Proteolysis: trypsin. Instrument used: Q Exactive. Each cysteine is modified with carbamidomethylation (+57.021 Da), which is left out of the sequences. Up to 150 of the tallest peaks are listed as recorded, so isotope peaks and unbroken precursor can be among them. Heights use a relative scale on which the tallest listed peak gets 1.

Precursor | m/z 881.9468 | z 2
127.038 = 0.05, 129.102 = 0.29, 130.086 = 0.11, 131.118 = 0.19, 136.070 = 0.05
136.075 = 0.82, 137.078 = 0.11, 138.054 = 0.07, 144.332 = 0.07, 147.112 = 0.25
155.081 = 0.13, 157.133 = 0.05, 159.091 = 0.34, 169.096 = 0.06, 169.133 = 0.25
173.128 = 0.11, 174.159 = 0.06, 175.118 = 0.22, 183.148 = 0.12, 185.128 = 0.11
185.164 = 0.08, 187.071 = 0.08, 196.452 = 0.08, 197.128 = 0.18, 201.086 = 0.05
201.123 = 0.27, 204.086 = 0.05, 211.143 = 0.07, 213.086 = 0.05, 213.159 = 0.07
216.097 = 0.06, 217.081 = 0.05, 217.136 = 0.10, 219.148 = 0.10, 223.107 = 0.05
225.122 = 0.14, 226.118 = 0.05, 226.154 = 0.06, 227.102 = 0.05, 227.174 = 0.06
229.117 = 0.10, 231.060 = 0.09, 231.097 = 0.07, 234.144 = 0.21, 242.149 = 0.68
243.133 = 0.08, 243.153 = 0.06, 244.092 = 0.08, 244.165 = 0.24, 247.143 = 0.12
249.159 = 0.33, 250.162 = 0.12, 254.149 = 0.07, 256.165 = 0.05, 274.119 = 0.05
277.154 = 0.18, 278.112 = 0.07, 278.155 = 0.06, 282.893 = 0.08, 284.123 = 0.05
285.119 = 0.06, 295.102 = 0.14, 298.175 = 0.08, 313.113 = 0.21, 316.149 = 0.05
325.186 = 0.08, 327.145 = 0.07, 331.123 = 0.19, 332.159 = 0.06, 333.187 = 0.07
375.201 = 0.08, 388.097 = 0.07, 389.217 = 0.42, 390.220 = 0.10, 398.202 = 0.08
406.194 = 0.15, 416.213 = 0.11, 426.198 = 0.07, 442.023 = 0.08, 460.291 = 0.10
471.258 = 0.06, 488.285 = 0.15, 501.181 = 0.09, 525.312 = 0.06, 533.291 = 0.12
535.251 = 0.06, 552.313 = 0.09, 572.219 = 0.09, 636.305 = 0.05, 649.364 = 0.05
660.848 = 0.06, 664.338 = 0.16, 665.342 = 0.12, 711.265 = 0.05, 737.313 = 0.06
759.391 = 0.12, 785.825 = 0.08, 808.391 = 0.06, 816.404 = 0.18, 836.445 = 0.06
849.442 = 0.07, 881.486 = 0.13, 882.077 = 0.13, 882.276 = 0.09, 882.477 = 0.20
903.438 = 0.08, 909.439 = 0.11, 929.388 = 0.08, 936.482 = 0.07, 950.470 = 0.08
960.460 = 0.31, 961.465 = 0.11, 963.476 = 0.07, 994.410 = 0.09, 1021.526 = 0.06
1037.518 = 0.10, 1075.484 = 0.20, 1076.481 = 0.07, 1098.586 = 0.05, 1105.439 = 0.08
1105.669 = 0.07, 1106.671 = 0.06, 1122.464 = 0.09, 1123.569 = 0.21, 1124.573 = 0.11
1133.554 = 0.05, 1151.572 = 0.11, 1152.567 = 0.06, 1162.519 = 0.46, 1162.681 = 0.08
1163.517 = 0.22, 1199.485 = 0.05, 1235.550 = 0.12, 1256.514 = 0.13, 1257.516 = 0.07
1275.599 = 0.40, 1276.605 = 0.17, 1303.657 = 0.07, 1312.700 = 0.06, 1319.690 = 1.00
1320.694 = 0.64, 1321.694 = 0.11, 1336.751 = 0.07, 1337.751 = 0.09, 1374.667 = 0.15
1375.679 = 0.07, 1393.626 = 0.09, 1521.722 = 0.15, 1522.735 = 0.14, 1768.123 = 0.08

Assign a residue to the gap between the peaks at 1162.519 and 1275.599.
The observed gap, 113.080, agrees with the residue mass of leucine or isoleucine (L/I), 113.084.

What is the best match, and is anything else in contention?
* LQFVLSDGSGPEADLSK (confidence 99%)

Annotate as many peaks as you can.
147.112,y1
234.144,y2
533.291,y5
759.391,y7
816.404,y8
903.438,y9
960.460,y10
1075.484,y11
1162.519,y12
1275.599,y13
1374.667,y14
242.149,b2
389.217,b3
488.285,b4
129.102,y1-18
130.086,y1-17
225.122,b2-17
471.258,b4-17
460.291,a4
284.123,int(GPE)
316.149,int(LSD)
375.201,int(QFV)
243.153,b2 13C
390.220,b3 13C
961.465,y10 13C
1076.481,y11 13C
1163.517,y12 13C
1276.605,y13 13C
1375.679,y14 13C

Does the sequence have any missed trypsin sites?
Zero missed sites.